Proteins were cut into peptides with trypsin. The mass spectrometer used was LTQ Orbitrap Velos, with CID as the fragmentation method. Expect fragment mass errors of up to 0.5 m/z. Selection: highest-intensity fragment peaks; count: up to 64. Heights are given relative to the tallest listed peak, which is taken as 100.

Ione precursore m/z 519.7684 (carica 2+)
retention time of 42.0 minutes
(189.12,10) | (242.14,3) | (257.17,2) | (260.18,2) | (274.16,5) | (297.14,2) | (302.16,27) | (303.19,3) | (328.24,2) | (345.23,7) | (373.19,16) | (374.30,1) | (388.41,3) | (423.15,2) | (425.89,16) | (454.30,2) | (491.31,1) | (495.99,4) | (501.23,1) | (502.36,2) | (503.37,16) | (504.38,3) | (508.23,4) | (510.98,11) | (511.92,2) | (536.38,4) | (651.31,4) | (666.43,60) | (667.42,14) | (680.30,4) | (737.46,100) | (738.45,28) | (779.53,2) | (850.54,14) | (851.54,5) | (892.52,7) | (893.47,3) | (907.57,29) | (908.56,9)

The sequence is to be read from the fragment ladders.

The precursor is at m/z 519.7684, its charge is 2+, and its neutral mass is 1037.522 Da.

y series, read from the C-terminus, starting from water plus a proton (19.018):
y2 260.18: +241.16 = tentatively K/Q + L/I, order unknown
y3 388.41: +128.23 = K/Q
y4 503.37: +114.96 = D
y5 666.43: +163.06 = Y
y6 737.46: +71.03 = A
y7 850.54: +113.08 = L/I
y8 907.57: +57.03 = G
What is left from the last y ion to MH+: 130.96 = M

With a proton (1.007) as the starting point, the b ladder from the N-terminus reads:
b2 189.12: +188.11 = tentatively G + M, or S + T, order unknown
b3 302.16: +113.04 = L/I
b4 373.19: +71.03 = A
b5 536.38: +163.19 = Y
b6 651.31: +114.93 = D
b8 892.52: +241.21 = tentatively K/Q + L/I, order unknown
Beyond the last b ion, up to the whole peptide (MH+, less water): 128.00 = K/Q

From b 892.52, y 260.18 and the neutral mass: 113.16 = L/I

Match: MGIAYDQIK, calculated mass 1037.522 Da. Note that the steps do not separate L from I or K from Q.

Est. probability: 0.99
Marked peaks: 260.18: y(2), 388.41: y(3), 503.37: y(4), 666.43: y(5), 737.46: y(6), 850.54: y(7), 425.89: y(7)^2+, 907.57: y(8), 189.12: b(2), 302.16: b(3), 373.19: b(4), 536.38: b(5), 651.31: b(6), 892.52: b(8), 274.16: a(3), 345.23: a(4), 508.23: a(5), 510.98: precursor-H2O^2+, 374.30: b(4) iso1, 504.38: y(4) iso1, 667.42: y(5) iso1, 738.45: y(6) iso1, 851.54: y(7) iso1, 893.47: b(8) iso1, 908.56: y(8) iso1